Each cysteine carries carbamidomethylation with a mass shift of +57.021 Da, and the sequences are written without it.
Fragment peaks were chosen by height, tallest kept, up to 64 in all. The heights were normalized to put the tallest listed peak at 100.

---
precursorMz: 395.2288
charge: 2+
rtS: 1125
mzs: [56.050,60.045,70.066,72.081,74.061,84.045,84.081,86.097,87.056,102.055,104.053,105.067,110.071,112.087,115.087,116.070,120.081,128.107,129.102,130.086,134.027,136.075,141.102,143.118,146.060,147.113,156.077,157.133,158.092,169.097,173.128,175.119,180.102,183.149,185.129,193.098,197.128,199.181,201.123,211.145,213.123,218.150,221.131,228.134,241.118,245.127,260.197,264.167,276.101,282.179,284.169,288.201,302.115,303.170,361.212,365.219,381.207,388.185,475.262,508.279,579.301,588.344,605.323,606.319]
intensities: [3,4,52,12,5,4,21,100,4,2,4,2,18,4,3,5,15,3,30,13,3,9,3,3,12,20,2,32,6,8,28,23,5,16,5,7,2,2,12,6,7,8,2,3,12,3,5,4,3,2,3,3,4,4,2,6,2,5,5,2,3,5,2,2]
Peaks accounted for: 147.11 y1 +K | 260.20 y2 +L | 129.10 y1-H2O | 130.09 y1-NH3 | 201.12 y4-NH3^2 | 241.12 b2-NH3 | 60.05 imm(S) | 84.05 imm(E-H2O) | 84.08 imm(K-NH3) | 86.10 imm(L/I) | 87.06 imm(N) | 102.06 imm(E)
Proposed sequence: KENSALK - 0.35; or none of these - 0.65
Neutral mass: 788.443 Da

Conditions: The sample was obtained from Mus musculus. Sample details: strain: C57BL/6J; material: retina; extract: global proteome (no glycan enrichment). Digested with trypsin. Instrument = LTQ Orbitrap Velos; fragmentation = HCD.